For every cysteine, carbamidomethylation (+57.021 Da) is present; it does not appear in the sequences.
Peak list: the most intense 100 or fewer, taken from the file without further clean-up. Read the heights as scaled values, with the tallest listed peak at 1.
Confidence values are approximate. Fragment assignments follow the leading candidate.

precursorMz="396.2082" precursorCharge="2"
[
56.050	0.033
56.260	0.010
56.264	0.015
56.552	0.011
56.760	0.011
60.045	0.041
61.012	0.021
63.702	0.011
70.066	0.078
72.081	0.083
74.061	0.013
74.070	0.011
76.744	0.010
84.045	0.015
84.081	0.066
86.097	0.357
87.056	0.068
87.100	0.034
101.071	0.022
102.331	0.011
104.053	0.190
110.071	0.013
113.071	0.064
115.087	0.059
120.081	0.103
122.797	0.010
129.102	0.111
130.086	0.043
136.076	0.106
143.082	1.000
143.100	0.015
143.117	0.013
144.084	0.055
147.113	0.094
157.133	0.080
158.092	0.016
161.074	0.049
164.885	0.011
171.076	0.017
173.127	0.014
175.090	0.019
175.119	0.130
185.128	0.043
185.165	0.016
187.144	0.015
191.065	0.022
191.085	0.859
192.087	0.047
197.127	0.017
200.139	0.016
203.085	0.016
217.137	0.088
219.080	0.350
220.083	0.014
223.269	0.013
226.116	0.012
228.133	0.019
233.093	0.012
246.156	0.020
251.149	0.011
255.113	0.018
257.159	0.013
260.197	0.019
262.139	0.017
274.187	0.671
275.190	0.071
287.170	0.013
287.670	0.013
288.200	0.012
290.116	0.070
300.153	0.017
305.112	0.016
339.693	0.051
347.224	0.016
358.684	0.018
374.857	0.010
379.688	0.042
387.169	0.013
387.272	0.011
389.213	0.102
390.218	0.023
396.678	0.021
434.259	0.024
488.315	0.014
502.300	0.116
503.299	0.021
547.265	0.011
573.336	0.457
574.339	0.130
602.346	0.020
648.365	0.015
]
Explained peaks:
a1	60.045
Imm-V	72.081
Imm-L/I	86.097
Imm-L/I isotope	87.100
Imm-M	104.053
internal-AL-CO	157.133
y1-NH3	158.092
internal-MA-CO	175.090
y1	175.119
internal-AL	185.128
a2	191.085
a2 isotope	192.087
internal-MA	203.085
b2	219.080
b2 isotope	220.083
y2-NH3	257.159
y2	274.187
y2 isotope	275.190
y5(2+)	287.170
b3	290.116
internal-ALD	300.153
y3	389.213
y3 isotope	390.218
y4	502.300
y4 isotope	503.299
y5	573.336
y5 isotope	574.339
Hits:
1. SMALDVR	high, 95%
Mods: none
Chemical formula: C32H58N10O11S
Theoretical neutral mass: 790.4007 Da
Share of listed intensity explained: 59%
Bonds covered: 5 of 6
Neutral mass: 790.402 Da
Order not shown by the fragments: S1-M2

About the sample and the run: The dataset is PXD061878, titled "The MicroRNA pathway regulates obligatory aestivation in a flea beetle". The sample comes from Psylliodes chrysocephalus. Experimental condition: material: whole body, adult females (pool of 4). For digestion, trypsin was used. Instrument = Q Exactive; fragmentation = HCD.